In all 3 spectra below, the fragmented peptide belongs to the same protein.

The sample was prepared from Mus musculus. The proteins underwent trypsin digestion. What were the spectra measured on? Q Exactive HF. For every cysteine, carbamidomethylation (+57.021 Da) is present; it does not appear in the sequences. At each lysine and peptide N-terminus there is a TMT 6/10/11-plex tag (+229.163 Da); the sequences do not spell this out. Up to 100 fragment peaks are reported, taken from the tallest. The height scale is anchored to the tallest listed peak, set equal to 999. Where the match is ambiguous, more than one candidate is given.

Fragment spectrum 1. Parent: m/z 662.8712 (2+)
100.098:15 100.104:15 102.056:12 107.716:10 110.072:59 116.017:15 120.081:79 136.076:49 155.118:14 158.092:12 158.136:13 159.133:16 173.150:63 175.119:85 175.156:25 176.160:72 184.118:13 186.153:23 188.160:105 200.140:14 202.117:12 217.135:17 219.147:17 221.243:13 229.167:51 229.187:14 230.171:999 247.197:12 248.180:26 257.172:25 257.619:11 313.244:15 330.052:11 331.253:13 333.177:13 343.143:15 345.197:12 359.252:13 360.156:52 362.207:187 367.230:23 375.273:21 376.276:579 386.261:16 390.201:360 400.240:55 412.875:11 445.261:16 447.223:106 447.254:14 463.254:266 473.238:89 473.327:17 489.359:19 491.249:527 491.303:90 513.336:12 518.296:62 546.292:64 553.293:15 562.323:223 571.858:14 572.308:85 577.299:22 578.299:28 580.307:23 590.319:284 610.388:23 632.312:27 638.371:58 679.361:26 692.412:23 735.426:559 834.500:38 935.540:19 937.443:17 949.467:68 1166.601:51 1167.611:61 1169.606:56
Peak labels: {"376.276": "y_1 +K", "491.303": "y_2 +D", "638.371": "y_3 +F", "735.426": "y_4 +P", "834.500": "y_5 +V", "935.540": "y_6 +T", "390.201": "b_1 +C", "491.249": "b_2 +T", "590.319": "b_3 +V", "949.467": "b_6 +PFD", "359.252": "y_1-NH3", "473.238": "b_2-H2O", "572.308": "b_3-H2O", "362.207": "a_1", "463.254": "a_2", "562.323": "a_3", "360.156": "internal PFD", "120.081": "immonium F", "230.171": "cleaved tag"}
First choice: CTVPFDK (99%)

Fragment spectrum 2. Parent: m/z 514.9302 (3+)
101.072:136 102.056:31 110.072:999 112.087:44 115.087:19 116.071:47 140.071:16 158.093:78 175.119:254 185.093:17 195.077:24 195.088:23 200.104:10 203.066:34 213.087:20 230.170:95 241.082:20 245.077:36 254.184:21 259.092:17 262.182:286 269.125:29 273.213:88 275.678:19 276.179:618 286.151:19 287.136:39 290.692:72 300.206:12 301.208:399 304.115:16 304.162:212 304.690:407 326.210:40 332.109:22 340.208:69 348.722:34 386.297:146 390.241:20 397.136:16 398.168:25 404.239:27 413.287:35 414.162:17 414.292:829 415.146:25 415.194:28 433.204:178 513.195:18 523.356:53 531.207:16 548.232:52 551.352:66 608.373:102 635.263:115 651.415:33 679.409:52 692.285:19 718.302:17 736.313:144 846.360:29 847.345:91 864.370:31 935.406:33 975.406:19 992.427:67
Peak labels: {"175.119": "y_1 +R", "304.162": "y_2 +E", "433.204": "y_3 +E", "548.232": "y_4 +D", "635.263": "y_5 +S", "736.313": "y_6 +T", "864.370": "y_7 +Q", "935.406": "y_8 +A", "992.427": "y_9 +G", "301.208": "b_1 +A", "414.292": "b_2 +L", "551.352": "b_3 +H", "276.179": "b_3²⁺", "608.373": "b_4 +G", "304.690": "b_4²⁺", "679.409": "b_5 +A", "340.208": "b_5²⁺", "404.239": "b_6²⁺ +Q", "158.093": "y_1-NH3", "286.151": "y_2-H2O", "287.136": "y_2-NH3", "415.194": "y_3-H2O", "531.207": "y_4-NH3", "718.302": "y_6-H2O", "846.360": "y_7-H2O", "847.345": "y_7-NH3", "975.406": "y_9-NH3", "273.213": "a_1", "386.297": "a_2", "523.356": "a_3", "651.415": "a_5", "195.088": "internal HG", "200.104": "internal AQ", "203.066": "internal SD", "241.082": "internal EE-H2O", "245.077": "internal DE", "259.092": "internal EE", "304.115": "internal TSD", "332.109": "internal SDE", "101.072": "immonium Q", "102.056": "immonium E", "110.072": "immonium H", "112.087": "immonium R-NH3", "230.170": "cleaved tag"}
First choice: ALHGAQTSDEER (99%)

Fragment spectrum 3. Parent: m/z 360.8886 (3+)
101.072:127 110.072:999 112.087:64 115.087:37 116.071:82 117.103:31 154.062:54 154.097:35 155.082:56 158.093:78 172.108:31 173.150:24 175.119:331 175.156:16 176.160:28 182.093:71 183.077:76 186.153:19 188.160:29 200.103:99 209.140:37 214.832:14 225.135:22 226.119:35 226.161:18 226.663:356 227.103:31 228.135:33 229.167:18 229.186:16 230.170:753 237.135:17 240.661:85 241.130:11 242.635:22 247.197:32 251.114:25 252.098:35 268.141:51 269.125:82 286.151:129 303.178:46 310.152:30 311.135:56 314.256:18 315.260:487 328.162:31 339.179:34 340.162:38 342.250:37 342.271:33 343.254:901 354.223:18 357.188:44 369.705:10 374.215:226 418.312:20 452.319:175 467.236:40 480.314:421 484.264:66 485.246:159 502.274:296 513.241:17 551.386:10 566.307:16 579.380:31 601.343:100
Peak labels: {"175.119": "y_1 +R", "303.178": "y_2 +Q", "374.215": "y_3 +A", "502.274": "y_4 +Q", "601.343": "y_5 +V", "369.705": "y_6²⁺ +H", "343.254": "b_1 +I", "480.314": "b_2 +H", "240.661": "b_2²⁺", "579.380": "b_3 +V", "354.223": "b_4²⁺ +Q", "158.093": "y_1-NH3", "286.151": "y_2-NH3", "357.188": "y_3-NH3", "484.264": "y_4-H2O", "485.246": "y_4-NH3", "315.260": "a_1", "452.319": "a_2", "551.386": "a_3", "172.108": "internal QA-CO", "200.103": "internal QA", "209.140": "internal HV-CO", "228.135": "internal VQ", "237.135": "internal HV", "328.162": "internal QAQ", "101.072": "immonium Q", "110.072": "immonium H", "112.087": "immonium R-NH3", "230.170": "cleaved tag"}
First choice: IHVQAQR (99%)

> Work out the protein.
SRA stem-loop-interacting RNA-binding protein, mitochondrial (Slirp, Q9D8T7).

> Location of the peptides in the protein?
CTVPFDK (48-54), IHVQAQR (89-95), ALHGAQTSDEER (98-109).

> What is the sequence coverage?
23% of the sequence (26 out of 112 residues).